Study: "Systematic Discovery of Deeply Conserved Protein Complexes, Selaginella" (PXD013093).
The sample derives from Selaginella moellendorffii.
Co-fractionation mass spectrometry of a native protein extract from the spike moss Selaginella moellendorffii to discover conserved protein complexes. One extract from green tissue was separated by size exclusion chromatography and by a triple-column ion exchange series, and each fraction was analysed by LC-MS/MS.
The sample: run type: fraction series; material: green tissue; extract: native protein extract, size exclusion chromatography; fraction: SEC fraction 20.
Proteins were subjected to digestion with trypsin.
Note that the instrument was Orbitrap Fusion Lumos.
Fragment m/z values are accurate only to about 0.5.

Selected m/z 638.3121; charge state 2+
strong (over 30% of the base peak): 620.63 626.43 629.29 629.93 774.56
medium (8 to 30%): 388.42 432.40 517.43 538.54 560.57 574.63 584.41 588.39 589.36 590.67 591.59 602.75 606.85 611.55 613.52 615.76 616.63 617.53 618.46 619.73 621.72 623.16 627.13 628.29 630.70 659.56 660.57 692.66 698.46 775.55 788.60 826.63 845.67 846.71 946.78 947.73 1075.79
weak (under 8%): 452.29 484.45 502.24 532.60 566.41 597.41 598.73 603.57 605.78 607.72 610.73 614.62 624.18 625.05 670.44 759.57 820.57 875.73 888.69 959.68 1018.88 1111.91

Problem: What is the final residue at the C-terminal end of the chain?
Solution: R = arginine.

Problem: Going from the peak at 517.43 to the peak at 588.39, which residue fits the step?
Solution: With a residue mass of 71.04, alanine (A) matches the gap of 70.96.

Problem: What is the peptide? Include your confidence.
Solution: LSETADAAEAAAR [0.99]

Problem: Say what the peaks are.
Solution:
388.42,y4
517.43,y5
588.39,y6
659.56,y7
774.56,y8
845.67,y9
946.78,y10
1075.79,y11
538.54,y11(2+)
502.24,b5
617.53,b6
759.57,b8
888.69,b9
959.68,b10
484.45,b5-H2O
670.44,b7-H2O
629.29,precursor-H2O(2+)
589.36,y6+i
660.57,y7+i
775.55,y8+i
846.71,y9+i
947.73,y10+i

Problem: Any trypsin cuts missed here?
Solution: Zero missed sites.

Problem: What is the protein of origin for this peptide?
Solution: PH domain-containing protein (SELMODRAFT_107863, D8S3F0), residues 227 to 239 (other genes whose proteins hold it: 1).